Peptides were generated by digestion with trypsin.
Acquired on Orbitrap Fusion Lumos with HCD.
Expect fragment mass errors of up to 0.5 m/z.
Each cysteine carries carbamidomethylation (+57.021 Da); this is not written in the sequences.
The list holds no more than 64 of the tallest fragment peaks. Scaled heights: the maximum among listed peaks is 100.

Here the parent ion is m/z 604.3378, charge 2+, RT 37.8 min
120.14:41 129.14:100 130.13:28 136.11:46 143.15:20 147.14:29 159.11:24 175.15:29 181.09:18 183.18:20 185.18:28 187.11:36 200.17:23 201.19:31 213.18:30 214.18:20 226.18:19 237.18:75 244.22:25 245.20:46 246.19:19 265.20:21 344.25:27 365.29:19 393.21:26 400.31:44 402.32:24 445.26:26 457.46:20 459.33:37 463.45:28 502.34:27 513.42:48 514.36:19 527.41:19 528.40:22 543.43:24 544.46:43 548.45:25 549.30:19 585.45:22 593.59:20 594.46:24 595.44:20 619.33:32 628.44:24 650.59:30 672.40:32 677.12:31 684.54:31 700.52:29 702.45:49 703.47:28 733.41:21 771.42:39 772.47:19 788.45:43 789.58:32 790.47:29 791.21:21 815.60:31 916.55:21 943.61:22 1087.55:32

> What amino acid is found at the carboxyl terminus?
K (lysine).

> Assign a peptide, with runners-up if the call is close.
TYQISLGVQAK [99%]

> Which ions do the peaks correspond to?
y1: 147.14
y4: 445.26
y5: 502.34
y7: 702.45
y8: 815.60
y9: 943.61
b2: 265.20
b3: 393.21
y1-H2O: 129.14
y2-H2O: 200.17
a2: 237.18
a3: 365.29
imm. Y: 136.11
y7 iso1: 703.47

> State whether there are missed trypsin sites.
Missed cleavages: none.

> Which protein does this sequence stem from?
Tropomyosin (A0A913X382), residues 64 to 74.

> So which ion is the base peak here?
You are looking at y1-H2O at m/z 129.14, which corresponds to the last residue (K), charge 1+ after loss of water.

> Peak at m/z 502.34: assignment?
m/z 502.34 represents y5, namely the last 5 residues (GVQAK), charge 1+.